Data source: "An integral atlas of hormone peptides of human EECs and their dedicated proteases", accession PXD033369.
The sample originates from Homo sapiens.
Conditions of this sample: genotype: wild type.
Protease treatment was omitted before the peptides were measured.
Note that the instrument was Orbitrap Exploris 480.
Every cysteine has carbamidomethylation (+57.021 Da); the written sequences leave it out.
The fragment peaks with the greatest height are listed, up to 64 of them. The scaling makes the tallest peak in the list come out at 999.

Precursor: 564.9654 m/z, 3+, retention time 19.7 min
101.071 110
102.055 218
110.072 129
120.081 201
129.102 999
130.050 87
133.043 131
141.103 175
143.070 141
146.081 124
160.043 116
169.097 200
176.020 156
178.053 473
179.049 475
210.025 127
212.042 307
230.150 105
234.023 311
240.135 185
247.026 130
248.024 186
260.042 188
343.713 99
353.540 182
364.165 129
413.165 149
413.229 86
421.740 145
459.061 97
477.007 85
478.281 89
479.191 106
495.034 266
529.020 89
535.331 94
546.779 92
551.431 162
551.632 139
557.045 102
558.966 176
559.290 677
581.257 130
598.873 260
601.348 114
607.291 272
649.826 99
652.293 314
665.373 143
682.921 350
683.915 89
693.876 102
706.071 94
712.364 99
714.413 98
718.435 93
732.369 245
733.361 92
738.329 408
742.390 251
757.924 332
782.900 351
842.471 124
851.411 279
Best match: KTKQDIQIMKDGKC, probability 99%
Mods: only the fixed ones
Formula: C70H125N21O23S2
Mass error: +2.7 ppm
Cleavages seen: 11 of 13
Source protein: Serine protease inhibitor Kazal-type 4 (SPINK4, O60575)
Labelled peaks:
- 101.071: Q immonium
- 133.043: C(cam) immonium
- 179.049: y1
- 230.150: b2
- 364.165: y3
- 413.229: b7-NH3++
- 421.740: b7++
- 478.281: b8++
- 479.191: y4
- 546.779: y9++
- 558.966: prec-H2O+++
- 559.290: prec-NH3+++
- 607.291: y5
- 665.373: b11++
- 693.876: b12++
- 714.413: b6
- 732.369: y12++
- 738.329: y6
- 757.924: b13++
- 782.900: y13++
- 842.471: b7
- 851.411: y7